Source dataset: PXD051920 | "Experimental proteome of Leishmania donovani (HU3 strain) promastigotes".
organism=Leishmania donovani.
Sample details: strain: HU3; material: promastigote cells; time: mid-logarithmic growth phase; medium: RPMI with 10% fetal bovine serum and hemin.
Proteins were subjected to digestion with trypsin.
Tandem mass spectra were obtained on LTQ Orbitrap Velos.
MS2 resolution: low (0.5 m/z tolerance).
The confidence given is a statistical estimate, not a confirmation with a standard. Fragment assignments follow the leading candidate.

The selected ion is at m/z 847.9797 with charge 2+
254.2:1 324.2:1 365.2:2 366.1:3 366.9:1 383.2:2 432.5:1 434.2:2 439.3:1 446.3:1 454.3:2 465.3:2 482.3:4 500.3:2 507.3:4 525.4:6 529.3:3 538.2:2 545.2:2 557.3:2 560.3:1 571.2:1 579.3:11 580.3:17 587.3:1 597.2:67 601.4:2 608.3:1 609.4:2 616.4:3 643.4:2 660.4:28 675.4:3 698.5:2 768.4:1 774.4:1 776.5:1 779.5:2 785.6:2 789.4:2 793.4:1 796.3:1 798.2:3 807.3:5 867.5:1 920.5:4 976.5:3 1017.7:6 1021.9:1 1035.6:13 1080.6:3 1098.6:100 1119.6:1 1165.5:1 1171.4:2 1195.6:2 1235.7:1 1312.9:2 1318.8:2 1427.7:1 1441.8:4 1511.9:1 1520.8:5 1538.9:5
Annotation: {"y6": 660.4, "y10": 1098.6, "y12 +VD": 1312.9, "y13 +E": 1441.8, "y14 +P": 1538.9, "b4": 482.3, "b5 +D": 597.2, "b7 +PI": 807.3, "b8 +L": 920.5, "b9 +D": 1035.6, "b11 +TV": 1235.7, "y6-NH3": 643.4, "y10-H2O": 1080.6, "b3-NH3": 366.1, "b5-H2O": 579.3, "b5-NH3": 580.3, "b9-H2O": 1017.7, "a4": 454.3, "a7": 779.5}
Likeliest peptide: RPEVDPILDTVTALR (almost certain)
Modified residues: none
Calculated mass: 1693.9363 Da
Intensity explained: 76%
Cleavages seen: 9 of 14
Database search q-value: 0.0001
Precursor neutral mass: 1693.945 Da
Order not shown by the fragments: P6-I7, T10-V11, T12-R15